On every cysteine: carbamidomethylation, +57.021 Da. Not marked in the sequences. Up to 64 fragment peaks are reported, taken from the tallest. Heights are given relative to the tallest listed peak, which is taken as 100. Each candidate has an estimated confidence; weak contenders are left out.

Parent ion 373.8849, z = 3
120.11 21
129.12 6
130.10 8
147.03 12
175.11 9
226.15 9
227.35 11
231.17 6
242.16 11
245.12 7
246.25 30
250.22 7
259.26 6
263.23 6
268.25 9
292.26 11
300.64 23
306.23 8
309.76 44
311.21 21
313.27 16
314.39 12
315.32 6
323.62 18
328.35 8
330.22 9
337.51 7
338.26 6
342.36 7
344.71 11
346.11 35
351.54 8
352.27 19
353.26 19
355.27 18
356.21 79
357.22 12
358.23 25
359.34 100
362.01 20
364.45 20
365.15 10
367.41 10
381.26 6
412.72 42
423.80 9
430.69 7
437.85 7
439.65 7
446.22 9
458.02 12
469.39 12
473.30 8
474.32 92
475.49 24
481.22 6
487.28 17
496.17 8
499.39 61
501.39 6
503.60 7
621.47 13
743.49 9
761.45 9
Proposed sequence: KLQEFDIVK [firm, 99%]
Modifications: none
Chemical formula: C52H86N12O15
Precursor error: -0.6 ppm
Explained intensity: 42%
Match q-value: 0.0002
From protein: HTH-type transcriptional regulator (NWMN_2511, A0A0H3KAS2)
Fragment ions: 147.03 y1; 246.25 y2; 359.34 y3; 474.32 y4; 621.47 y5; 311.21 y5^2; 242.16 b2; 499.39 b4; 250.22 b4^2; 761.45 b6; 381.26 b6^2; 437.85 b7^2; 129.12 y1-H2O; 130.10 y1-NH3; 352.27 b3-H2O; 487.28 b8^2 or y8-H2O^2; 120.11 immonium F; 475.49 y4+i

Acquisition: Origin (species): Staphylococcus aureus subsp. aureus str. Newman. Conditions of this sample: strain: Newman; material: cells; medium: chemically defined medium without methionine; treatment: methionine addition after methionine deprivation; dose: 10 mM methionine; time: 60 min after methionine addition; method: Orbitrap Elite, label-free. Cleaved with trypsin. Ion dissociation was performed by CID. Fragment masses are of low resolution, good to about 0.5 m/z.